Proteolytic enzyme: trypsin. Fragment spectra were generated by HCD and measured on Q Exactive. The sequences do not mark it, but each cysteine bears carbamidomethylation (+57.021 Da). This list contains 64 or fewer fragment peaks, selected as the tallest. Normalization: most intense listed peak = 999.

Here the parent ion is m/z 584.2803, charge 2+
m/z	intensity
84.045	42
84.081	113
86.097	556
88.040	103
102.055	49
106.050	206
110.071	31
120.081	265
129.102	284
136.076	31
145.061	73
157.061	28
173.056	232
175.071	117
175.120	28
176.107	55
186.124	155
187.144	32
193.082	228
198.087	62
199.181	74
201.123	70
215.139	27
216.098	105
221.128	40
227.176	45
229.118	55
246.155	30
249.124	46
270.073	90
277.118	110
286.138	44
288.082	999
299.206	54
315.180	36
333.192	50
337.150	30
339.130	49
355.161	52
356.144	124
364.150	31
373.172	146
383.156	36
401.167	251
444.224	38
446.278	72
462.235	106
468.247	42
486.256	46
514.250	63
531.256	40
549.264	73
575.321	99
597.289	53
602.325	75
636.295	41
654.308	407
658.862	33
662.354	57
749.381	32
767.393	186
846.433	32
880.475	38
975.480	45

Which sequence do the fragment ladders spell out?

Precursor record: m/z 584.2803 | charge 2+ | neutral mass 1166.546 Da.

The y ions, taken from the C-terminus, build up from water plus a proton (19.018):
y1 106.050: +87.032 = S
y2 193.082: +87.032 = S
y ion 597.289: +404.207 = a gap, left open
y ion 654.308: +57.019 = G
y ion 767.393: +113.085 = L/I
y ion 880.475: +113.082 = L/I
Gap between the last y ion and the whole peptide (MH+): 287.08 = a gap, left open

b series (read from the N-terminus; start 1.007, a proton):
b2 173.056: +172.049 = a gap that may be D + G (this step gives no order)
b3 288.082: +115.026 = D
b4 401.167: +113.085 = L/I
b5 514.250: +113.083 = L/I
b ion 846.433: +332.183 = a gap, left open
b ion 975.480: +129.047 = E
Spacing between the final b ion and MH+ minus water: 174.06 = maybe S + S

Joining the ladders at b 846.433 and y 597.289: 275.16 = a gap that may be F + K (this step gives no order)

Combined: [172.049 Da]DLLG[275.16 Da]ESS. These steps give only the mass of each gap. I and L are not distinguished.

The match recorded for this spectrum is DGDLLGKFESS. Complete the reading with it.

172.049 Da is DG, whose residues add up to 172.048.
275.16 Da is KF, whose residues add up to 275.163.
Total: 1166.546 Da calculated, 1166.546 Da from the precursor.

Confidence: confident
Fragment ions:
| m/z | ion |
|---|---|
| 84.045 | imm. E-H2O |
| 84.081 | imm. K-NH3 |
| 86.097 | imm. L/I |
| 88.040 | a1 |
| 102.055 | imm. E |
| 106.050 | y1 |
| 120.081 | imm. F |
| 145.061 | a2 |
| 173.056 | b2 |
| 175.071 | y2-H2O |
| 186.124 | int GK |
| 193.082 | y2 |
| 199.181 | int LL-CO |
| 201.123 | int DL-CO |
| 227.176 | int LL |
| 229.118 | int DL |
| 249.124 | int FE-CO |
| 270.073 | b3-H2O |
| 277.118 | int FE |
| 286.138 | int GDL |
| 288.082 | b3 |
| 299.206 | int LGK |
| 333.192 | int GKF |
| 364.150 | int FES |
| 373.172 | a4 |
| 383.156 | b4-H2O |
| 401.167 | b4 |
| 446.278 | int LGKF |
| 462.235 | int GKFE |
| 486.256 | a5 |
| 514.250 | b5 |
| 597.289 | y5 |
| 636.295 | y6-H2O |
| 654.308 | y6 |
| 749.381 | y7-H2O |
| 767.393 | y7 |
| 846.433 | b8 |
| 880.475 | y8 |
| 975.480 | b9 |